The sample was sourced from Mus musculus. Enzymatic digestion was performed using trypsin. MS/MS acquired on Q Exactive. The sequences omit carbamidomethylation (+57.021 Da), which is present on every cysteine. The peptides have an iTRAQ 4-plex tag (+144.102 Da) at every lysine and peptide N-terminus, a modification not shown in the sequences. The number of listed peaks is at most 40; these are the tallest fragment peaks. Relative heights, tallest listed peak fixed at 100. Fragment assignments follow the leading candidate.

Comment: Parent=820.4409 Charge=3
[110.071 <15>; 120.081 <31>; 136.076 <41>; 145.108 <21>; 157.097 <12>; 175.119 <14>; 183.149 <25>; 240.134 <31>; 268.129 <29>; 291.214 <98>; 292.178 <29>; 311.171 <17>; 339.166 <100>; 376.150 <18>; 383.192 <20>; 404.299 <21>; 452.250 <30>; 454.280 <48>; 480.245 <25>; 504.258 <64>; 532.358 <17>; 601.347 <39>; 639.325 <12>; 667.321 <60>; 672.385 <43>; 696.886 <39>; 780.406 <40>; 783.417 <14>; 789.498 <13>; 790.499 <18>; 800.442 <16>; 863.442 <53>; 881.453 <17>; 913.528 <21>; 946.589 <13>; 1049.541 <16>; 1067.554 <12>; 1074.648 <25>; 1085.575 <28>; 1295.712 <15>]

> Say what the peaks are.
291.21 (y1); 454.28 (y2); 601.35 (y3); 672.39 (y4); 800.44 (y5); 913.53 (y6); 1085.58 (y8); 1295.71 (y10); 696.89 (y11²⁺); 292.18 (b1); 504.26 (b3); 667.32 (b4); 780.41 (b5); 881.45 (b6); 1067.55 (b8); 783.42 (y5-NH3); 863.44 (b6-H2O); 1049.54 (b8-H2O); 639.33 (a4); 376.15 (internal-PDY); 383.19 (internal-PIGD); 480.25 (internal-PPIGD); 120.08 (imm. F); 136.08 (imm. Y); 145.11 (intact tag)

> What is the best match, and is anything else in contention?
1. FPDYLTVSPPIGDLQAFYK: 99%

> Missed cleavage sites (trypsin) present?
Zero missed sites.

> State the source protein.
Arginine--tRNA ligase, cytoplasmic (Rars1, Q9D0I9), residues 256 to 274.

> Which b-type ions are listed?
b1, b3, b4, b5, b6 and b8.

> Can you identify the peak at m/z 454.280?
The peak at m/z 454.280 is y2: the last 2 residues (YK), charge 1+.